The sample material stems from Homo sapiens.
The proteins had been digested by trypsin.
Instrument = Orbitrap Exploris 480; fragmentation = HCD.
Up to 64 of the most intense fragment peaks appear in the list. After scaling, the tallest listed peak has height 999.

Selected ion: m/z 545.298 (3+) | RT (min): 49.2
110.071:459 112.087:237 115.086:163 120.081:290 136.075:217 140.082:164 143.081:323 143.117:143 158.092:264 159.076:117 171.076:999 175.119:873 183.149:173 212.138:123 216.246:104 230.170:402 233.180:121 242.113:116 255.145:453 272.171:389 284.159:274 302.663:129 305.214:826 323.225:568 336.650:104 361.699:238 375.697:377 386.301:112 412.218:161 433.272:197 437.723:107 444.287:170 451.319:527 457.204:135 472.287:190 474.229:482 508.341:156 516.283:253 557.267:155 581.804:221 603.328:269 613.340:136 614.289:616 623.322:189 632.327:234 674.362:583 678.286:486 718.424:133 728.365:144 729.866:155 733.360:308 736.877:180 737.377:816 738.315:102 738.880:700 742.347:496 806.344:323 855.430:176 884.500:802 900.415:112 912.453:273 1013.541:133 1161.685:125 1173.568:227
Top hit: (+304.21)-RC(+57.02)EPIAMTVPR - almost certain, 99%
PTMs: a TMTpro tag on the N-terminus and carbamidomethylation on C2
Formula: C63[13C]7H121N19[15N]2O19S2
Intensity explained: 37%
Bond coverage: 9 of 10
Organism: Homo sapiens
Neutral mass: 1632.872 Da
Explained peaks:
110.071 459 ?
112.087 237 immonium R-NH3
115.086 163 ?
120.081 290 ?
136.075 217 ?
140.082 164 ?
143.081 323 ?
143.117 143 ?
158.092 264 y1-NH3
159.076 117 ?
171.076 999 ?
175.119 873 y1
183.149 173 ?
212.138 123 ?
216.246 104 ?
230.170 402 ?
233.180 121 ?
242.113 116 ?
255.145 453 y2-NH3
272.171 389 y2
284.159 274 ?
302.663 129 b2-NH3 2+
305.214 826 cleaved tag
323.225 568 ?
336.650 104 ?
361.699 238 ?
375.697 377 b3 2+
386.301 112 ?
412.218 161 ?
433.272 197 ?
437.723 107 ?
444.287 170 ?
451.319 527 ?
457.204 135 ?
472.287 190 y4
474.229 482 ?
508.341 156 ?
516.283 253 b6 2+
557.267 155 ?
581.804 221 b7 2+
603.328 269 y5
613.340 136 internal PIAMTV
614.289 616 ?
623.322 189 b8-H2O 2+
632.327 234 b8 2+
674.362 583 y6
678.286 486 ?
718.424 133 ?
728.365 144 ?
729.866 155 ?
733.360 308 b3-NH3
736.877 180 ?
737.377 816 ?
738.315 102 ?
738.880 700 ?
742.347 496 ?
806.344 323 ?
855.430 176 ?
884.500 802 y8
900.415 112 ?
912.453 273 ?
1013.541 133 y9
1161.685 125 ?
1173.568 227 y10